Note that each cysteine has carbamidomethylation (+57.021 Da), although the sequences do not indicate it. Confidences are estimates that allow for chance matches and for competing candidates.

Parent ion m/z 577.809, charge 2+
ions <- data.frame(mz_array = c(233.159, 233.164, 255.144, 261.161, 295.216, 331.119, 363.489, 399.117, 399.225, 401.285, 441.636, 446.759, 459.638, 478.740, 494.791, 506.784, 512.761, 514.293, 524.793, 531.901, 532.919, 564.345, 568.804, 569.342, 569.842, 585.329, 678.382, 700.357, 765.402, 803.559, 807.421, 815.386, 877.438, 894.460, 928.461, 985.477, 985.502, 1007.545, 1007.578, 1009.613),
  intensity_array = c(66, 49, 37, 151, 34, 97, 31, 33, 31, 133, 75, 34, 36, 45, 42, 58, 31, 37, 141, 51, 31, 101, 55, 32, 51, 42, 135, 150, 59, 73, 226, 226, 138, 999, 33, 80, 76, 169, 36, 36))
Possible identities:
1. FISENYLIR (confident)
Modified residues: none
Molecular formula: C54H83N13O15
Monoisotopic mass: 1153.6132 Da
Intensity explained: 57%
Bond coverage: 6 of 8
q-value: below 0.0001
Protein: Dedicator of cytokinesis 5 (DOCK5, A0A3Q1MC59)
Location: 253-261
Neutral mass: 1153.603 Da
Annotation: y3 401.285 | y4 564.345 | y5 678.382 | y6 807.421 | y7 894.460 | y8 1007.545 | b2 261.161 | y7-NH3 877.438 | a2 233.164 | parent-H2O(2+) 568.804 | internal SEN 331.119

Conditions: Species of origin: Bos taurus. Sample details: material: pool of 4 embryos; time: 4-6 cell stage. The digesting enzyme was trypsin. The experiment used timsTOF as its mass spectrometer.